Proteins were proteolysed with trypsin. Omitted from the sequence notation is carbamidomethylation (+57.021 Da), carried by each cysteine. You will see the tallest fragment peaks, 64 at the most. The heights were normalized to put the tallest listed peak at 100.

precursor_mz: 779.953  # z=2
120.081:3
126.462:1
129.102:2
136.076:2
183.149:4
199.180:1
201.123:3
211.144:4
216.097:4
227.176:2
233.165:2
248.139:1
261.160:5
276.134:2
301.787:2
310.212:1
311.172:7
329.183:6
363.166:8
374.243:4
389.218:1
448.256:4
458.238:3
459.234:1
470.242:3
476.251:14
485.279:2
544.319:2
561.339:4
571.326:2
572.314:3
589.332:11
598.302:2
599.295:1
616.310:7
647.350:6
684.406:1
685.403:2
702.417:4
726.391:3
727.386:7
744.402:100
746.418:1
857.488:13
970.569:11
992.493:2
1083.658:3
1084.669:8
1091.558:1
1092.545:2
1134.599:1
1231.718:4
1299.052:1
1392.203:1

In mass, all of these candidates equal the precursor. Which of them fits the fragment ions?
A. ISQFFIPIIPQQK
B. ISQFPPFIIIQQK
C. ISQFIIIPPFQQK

Select C (ISQFIIIPPFQQK).

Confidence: secure
Peak annotations: {"imm F": 120.08, "y(1)-18": 129.10, "int. IP-28": 183.15, "int. II-28": 199.18, "b(2)": 201.12, "int. IP": 211.14, "int. SQ": 216.10, "int. II": 227.18, "int. FI-28": 233.17, "int. QF-28": 248.14, "int. FI": 261.16, "int. QF": 276.13, "b(3)-18": 311.17, "b(3)": 329.18, "int. SQF": 363.17, "int. FII": 374.24, "int. QFI": 389.22, "a(4)": 448.26, "b(4)-18": 458.24, "int. PPFQ": 470.24, "b(4)": 476.25, "a(5)": 561.34, "b(5)-18": 571.33, "b(5)-17": 572.31, "b(5)": 589.33, "int. PPFQQ": 598.30, "y(5)": 647.35, "b(6)-18": 684.41, "b(6)": 702.42, "y(6)": 744.40, "y(7)": 857.49, "y(8)": 970.57, "y(9)": 1083.66}